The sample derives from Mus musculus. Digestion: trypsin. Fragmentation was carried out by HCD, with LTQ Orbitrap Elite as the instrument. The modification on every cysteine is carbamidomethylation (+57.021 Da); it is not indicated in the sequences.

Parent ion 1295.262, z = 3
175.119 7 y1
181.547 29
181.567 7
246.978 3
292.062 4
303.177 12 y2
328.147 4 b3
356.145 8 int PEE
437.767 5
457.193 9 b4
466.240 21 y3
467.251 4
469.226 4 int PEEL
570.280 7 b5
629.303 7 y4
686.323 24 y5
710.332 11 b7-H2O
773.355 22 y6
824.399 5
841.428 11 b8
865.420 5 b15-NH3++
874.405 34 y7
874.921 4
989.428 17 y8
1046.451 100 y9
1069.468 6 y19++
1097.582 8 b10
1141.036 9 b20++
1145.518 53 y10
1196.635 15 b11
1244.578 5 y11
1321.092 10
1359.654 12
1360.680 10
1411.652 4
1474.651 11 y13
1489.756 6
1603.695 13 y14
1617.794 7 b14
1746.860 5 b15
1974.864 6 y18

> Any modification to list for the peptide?
None to report.

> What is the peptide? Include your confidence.
TPEELSAIKQVYEEEYGSNLEDDVVGDTSGYYQR
ID confidence: very strong

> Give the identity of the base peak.
The ion at m/z 1046.451 is y9, corresponding to the last 9 residues (GDTSGYYQR), charge 1+.

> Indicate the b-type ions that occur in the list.
b3, b4, b5, b8, b10, b11, b14, b15 and b20.

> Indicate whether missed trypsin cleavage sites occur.
1 left uncut: after K9.